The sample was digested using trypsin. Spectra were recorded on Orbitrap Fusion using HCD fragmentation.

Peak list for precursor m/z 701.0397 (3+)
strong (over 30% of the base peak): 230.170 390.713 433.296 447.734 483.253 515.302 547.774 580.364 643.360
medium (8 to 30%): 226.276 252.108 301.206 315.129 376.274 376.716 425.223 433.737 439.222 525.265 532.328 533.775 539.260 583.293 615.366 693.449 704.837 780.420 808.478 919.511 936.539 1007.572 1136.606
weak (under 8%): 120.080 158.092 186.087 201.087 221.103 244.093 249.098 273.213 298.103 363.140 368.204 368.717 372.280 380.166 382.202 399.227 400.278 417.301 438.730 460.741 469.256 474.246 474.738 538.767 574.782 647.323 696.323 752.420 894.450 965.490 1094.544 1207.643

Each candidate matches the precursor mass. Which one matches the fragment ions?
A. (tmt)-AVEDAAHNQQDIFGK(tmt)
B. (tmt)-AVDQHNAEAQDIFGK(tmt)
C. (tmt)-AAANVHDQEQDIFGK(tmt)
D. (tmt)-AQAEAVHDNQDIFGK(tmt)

Choice B, (tmt)-AVDQHNAEAQDIFGK(tmt). The matched b and y ions number 11 for A, 23 for B, 10 for C and 10 for D.

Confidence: 99%
Labelled peaks: 120.080 [F immonium]; 158.092 [internal NA-CO]; 186.087 [internal NA]; 201.087 [internal AE]; 230.170 [tag ion]; 244.093 [internal DQ]; 252.108 [internal HN]; 273.213 [a1]; 301.206 [b1]; 315.129 [internal NAE]; 372.280 [a2]; 376.274 [y1]; 380.166 [internal QHN]; 382.202 [b5-NH3++]; 390.713 [b5++]; 400.278 [b2]; 433.296 [y2]; 438.730 [b6-H2O++]; 439.222 [b6-NH3++]; 447.734 [b6++]; 474.246 [b7-H2O++]; 474.738 [b7-NH3++]; 483.253 [b7++]; 515.302 [b3]; 538.767 [b8-H2O++]; 539.260 [b8-NH3++]; 547.774 [b8++]; 574.782 [b9-NH3++]; 580.364 [y3]; 583.293 [b9++]; 615.366 [a4]; 643.360 [b4]; 647.323 [b10++]; 693.449 [y4]; 696.323 [b11-NH3++]; 704.837 [b11++]; 752.420 [a5]; 780.420 [b5]; 808.478 [y5]; 919.511 [y6-NH3]; 936.539 [y6]; 965.490 [b7]; 1007.572 [y7]; 1094.544 [b8]; 1136.606 [y8]; 1207.643 [y9]